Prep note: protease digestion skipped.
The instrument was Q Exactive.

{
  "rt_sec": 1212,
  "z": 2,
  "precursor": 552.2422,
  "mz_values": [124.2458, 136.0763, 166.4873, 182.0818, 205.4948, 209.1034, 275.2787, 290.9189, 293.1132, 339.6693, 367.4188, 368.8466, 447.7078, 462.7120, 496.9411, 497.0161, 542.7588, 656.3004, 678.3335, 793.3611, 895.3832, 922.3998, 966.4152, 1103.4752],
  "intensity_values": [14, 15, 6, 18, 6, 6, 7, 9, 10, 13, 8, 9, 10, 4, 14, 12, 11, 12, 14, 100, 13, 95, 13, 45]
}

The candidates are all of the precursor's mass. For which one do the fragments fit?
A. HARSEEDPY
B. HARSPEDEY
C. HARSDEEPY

B.

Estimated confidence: 0.99
Fragment annotation: 793.3611: b7; 922.3998: b8; 1103.4752: p; 182.0818: y1; 136.0763: imm Y; 678.3335: b6; 339.6693: b6 2+; 966.4152: y8; 895.3832: y7; 293.1132: y2-H2O; 209.1034: b2